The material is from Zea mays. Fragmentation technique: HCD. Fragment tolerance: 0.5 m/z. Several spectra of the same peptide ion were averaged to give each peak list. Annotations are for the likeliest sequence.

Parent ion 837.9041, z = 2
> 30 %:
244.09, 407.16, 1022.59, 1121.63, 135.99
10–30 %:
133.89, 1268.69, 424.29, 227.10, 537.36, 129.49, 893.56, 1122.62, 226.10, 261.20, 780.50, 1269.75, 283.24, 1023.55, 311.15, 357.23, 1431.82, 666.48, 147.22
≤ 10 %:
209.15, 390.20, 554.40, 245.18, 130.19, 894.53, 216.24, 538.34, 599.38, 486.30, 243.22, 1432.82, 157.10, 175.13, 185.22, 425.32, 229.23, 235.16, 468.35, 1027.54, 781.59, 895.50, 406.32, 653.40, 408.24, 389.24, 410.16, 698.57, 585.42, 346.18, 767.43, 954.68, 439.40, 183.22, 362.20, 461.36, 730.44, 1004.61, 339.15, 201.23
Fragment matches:
y1 +K 147.22
y2 +N 261.20
y3 +Y 424.29
y4 +L 537.36
y5 +E 666.48
y6 +N 780.50
y7 +L 893.56
y8 +E 1022.59
y9 +V 1121.63
y10 +F 1268.69
y11 +Y 1431.82
b2 +DQ 244.09
b3 +Y 407.16
b4 +F 554.40
b5 +V 653.40
b7 +EL 895.50
y1-NH3 130.19
y2-H2O 243.22
y3-H2O 406.32
y8-H2O 1004.61
b2-H2O 226.10
b2-NH3 227.10
b3-H2O 389.24
b3-NH3 390.20
a2 216.24
imm. Y 135.99
b3 iso1 408.24
y3 iso1 425.32
y4 iso1 538.34
y6 iso1 781.59
y7 iso1 894.53
y8 iso1 1023.55
y9 iso1 1122.62
y10 iso1 1269.75
y11 iso1 1432.82
Candidates, best first:
1) DQYFVELNELYNK	high
Modified residues: none
Monoisotopic mass: 1673.7937 Da
Intensity explained: 71%